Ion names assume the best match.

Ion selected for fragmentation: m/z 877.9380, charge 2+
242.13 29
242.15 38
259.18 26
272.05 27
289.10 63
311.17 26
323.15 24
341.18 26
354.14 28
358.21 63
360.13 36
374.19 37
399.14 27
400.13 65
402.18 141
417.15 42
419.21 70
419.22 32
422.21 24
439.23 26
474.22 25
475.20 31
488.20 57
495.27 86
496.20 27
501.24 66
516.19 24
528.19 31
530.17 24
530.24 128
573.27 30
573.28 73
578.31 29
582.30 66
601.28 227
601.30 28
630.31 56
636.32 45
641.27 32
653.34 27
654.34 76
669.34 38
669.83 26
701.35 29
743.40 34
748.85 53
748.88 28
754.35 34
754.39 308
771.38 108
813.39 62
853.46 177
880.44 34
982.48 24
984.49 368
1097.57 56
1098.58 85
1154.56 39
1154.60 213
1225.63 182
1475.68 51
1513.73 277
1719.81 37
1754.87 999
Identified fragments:
precursor	1754.87
y9	984.49
y7	754.39
y14	1513.73
b5	601.28
y11	1154.60
y12	1225.63
y8	853.46
b3	402.18
b4	530.24
b7	771.38
y4	495.27
y5	582.30
int QC[Carbamidomethyl]	289.10
y3	358.21
y10	1097.57
y14-NH3++	748.85
y6-NH3	636.32
int QC[Carbamidomethyl]Q	417.15
b2	242.15
a3	374.19
int C[Carbamidomethyl]QA	360.13
b7-NH3	754.35
b6-NH3	641.27
y6	653.34
y3-NH3	341.18
Candidate: LQC[Carbamidomethyl]QAGIMVTASHNPK
Conf.: 99%
Other possibilities: none close
Modified residues: carbamidomethylation on C3 | Formula: C73H123N23O23S2 | Share of listed intensity explained: 72% | Order not shown by the fragments: L1-Q2, N14-K16

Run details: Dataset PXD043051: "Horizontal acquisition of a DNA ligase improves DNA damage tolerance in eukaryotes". Sample: Adineta vaga. Conditions of this sample: material: whole animal soluble protein extract. Proteins were cut into peptides with trypsin. The mass spectrometer used for acquisition was timsTOF Pro.